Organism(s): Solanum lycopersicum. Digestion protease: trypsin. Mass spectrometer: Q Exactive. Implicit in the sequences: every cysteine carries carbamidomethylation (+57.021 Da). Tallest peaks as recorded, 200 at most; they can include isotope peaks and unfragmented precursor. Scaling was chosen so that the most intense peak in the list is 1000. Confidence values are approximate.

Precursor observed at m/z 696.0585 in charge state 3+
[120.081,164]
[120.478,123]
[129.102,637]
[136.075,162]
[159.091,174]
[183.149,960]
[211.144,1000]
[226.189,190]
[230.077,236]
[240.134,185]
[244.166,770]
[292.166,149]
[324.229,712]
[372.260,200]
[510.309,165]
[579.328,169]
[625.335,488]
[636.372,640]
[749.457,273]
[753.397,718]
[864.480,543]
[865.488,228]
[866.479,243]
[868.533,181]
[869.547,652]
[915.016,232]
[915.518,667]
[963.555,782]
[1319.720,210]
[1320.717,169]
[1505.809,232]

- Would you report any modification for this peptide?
  No, nothing to report.

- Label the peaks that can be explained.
  * 129.102 = y1-H2O
* 136.075 = imm. Y
* 159.091 = imm. W
* 183.149 = int. IP-CO
* 211.144 = int. IP
* 240.134 = b3-H2O
* 244.166 = y2
* 292.166 = int. YK
* 324.229 = int. IPL
* 372.260 = y3
* 510.309 = int. PLLW
* 625.335 = int. PLLWD
* 636.372 = y5
* 749.457 = y6
* 753.397 = y12++
* 864.480 = y7
* 865.488 = y7 iso1
* 866.479 = y14++
* 915.016 = y15++
* 963.555 = y8
* 1319.720 = y11
* 1320.717 = y11 iso1
* 1505.809 = y12

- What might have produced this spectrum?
  * GSIPLLWDQIVDLTYKPK (secure)

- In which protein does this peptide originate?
  SAC domain-containing protein (LOC101251565, A0A3Q7E6U9), residues 266 to 283.